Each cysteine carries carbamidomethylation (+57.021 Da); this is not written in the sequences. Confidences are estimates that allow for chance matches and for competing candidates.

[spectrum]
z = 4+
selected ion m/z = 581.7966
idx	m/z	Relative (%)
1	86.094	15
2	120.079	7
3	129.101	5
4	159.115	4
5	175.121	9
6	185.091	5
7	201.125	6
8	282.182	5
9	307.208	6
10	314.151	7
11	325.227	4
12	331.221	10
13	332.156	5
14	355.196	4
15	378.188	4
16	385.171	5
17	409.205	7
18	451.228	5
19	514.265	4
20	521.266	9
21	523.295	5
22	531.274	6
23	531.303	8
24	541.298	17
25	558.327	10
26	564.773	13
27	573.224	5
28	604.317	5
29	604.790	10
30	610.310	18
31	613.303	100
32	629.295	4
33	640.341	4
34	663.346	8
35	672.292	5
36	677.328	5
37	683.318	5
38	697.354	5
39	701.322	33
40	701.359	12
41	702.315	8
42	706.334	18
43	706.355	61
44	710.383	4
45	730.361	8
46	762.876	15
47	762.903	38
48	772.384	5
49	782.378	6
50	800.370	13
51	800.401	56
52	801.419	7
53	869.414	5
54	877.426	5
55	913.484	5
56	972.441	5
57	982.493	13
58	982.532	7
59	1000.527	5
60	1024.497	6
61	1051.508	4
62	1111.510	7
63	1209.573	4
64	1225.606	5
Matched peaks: 86.09: L/I immonium, 120.08: F immonium, 175.12: y1, 185.09: PS internal, 201.13: VT internal, 307.21: b3-H2O, 325.23: b3, 331.22: y2, 409.21: y10^3, 514.27: y4-NH3, 521.27: y8^2, 523.30: b5-H2O, 531.30: y4, 541.30: b5, 564.77: y9^2, 604.79: y10-NH3^2, 613.30: y10^2, 629.30: y5-NH3, 683.32: b6-H2O, 697.35: y12-H2O^2, 701.32: b6, 706.36: y12^2, 730.36: y6-NH3, 762.90: y13^2, 782.38: b7-H2O, 800.40: b7, 877.43: y7-NH3, 913.48: b8, 982.49: b9-H2O, 1000.53: b9, 1024.50: y8-NH3, 1111.51: y9-NH3, 1225.61: y10
Best match: KPVTDCVISVPSFFTDAERR (99%)
Monoisotopic mass: 2323.1631 Da | Precursor mass error: -2.5 ppm | Share of listed intensity explained: 70% | Protein: Heat shock protein 105 kDa (HSPH1, Q92598) | Location: 135-154 | Taxon: Homo sapiens | Order taken from the database: K1-V3, T4-D5, F13-D16, A17-E18

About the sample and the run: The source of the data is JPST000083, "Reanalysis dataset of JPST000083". Sample: Homo sapiens. Conditions of this sample: strain: 414C2 induced pluripotent stem cell line; material: cells. The protein sample was treated with trypsin for digestion. Tandem mass spectra were obtained on TripleTOF 5600.